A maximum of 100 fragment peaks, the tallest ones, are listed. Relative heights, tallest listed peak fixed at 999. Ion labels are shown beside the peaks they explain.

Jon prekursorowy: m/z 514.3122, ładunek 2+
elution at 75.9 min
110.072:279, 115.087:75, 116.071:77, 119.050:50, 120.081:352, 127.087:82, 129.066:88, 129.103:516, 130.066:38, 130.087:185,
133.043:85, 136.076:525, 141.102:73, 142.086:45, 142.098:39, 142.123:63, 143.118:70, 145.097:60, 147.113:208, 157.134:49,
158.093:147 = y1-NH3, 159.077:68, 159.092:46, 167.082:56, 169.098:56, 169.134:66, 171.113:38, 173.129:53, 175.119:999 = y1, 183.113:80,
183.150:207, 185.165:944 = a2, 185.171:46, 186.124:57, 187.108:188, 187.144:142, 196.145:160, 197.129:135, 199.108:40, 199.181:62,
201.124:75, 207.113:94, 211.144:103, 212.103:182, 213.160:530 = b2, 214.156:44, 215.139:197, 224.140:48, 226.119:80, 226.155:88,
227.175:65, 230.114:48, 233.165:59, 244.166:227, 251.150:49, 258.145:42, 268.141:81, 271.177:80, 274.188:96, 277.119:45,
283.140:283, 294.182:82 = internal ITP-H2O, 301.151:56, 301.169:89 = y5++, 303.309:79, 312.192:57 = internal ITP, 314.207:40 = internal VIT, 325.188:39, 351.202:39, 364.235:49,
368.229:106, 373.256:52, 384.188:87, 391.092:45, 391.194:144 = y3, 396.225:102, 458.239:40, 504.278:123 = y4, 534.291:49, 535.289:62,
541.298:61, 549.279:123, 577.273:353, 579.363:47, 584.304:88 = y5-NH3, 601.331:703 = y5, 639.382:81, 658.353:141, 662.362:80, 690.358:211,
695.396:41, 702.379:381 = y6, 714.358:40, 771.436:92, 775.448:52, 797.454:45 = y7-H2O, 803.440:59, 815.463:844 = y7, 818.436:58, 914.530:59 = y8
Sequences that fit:
#1 LVITPLTDR (prob. 99%)
Chemical formula: C46H82N12O14 | Backbone bonds with an ion: 7 of 8 | Observed mass: 1026.610 Da
Probable co-eluting peptide: QRYEILTPNAIPK (3+, m/z 514.96): 147.113 = y1 | 244.166 = y2 | 577.273 = b4 | 639.382 = y6 | 690.358 = b5 | 803.440 = b6

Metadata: Species: Mus musculus. Recorded for this sample: strain: C57BL/6J; material: isolated lung alveolar type 2 cells; genotype: Sftpc I73T knock-in (I73T/CreERT). Digestion of the proteins employed trypsin. Peptides were fragmented with HCD and the spectra were recorded on Q Exactive HF.